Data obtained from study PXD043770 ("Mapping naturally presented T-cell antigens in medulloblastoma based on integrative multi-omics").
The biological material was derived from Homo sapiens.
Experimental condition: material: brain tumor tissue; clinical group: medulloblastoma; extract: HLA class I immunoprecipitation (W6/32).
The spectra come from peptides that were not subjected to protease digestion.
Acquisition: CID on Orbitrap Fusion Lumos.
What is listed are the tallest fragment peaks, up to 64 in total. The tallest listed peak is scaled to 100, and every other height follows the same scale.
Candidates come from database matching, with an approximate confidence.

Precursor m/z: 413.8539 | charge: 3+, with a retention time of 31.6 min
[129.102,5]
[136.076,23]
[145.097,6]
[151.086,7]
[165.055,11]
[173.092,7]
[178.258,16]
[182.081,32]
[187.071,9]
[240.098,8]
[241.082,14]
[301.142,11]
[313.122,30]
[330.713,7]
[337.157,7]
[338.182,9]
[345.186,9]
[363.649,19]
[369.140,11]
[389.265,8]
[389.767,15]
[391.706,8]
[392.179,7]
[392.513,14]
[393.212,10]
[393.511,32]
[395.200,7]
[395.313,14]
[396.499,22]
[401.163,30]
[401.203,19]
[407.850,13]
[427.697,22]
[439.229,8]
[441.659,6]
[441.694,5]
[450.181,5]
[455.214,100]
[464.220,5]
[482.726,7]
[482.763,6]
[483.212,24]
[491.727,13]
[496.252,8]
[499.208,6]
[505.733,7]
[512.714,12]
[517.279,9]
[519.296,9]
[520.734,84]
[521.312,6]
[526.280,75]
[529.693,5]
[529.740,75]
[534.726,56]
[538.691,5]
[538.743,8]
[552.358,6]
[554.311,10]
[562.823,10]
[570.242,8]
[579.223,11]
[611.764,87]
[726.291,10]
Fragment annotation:
136.08 → imm(Y)
182.08 → y1
240.10 → b2-18
241.08 → b2-17
313.12 → y2
363.65 → y5^2+
369.14 → b3-17
407.85 → p-18^3+
427.70 → y6^2+
450.18 → y3
455.21 → b7-18^2+
464.22 → b7^2+
483.21 → y7-17^2+
491.73 → y7^2+
496.25 → b4-18
520.73 → b8-18^2+
529.74 → b8^2+
579.22 → y4
726.29 → y5
Proposed peptide: QEQKFEHMY
Match confidence: confident
PTMs: none; Formula: C55H78N14O17S; Calculated mass: 1238.5390 Da; Cleavages seen: 7 of 8; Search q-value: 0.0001; Protein: ATP-dependent translocase ABCB1 (ABCB1, P08183); Protein's organism: Homo sapiens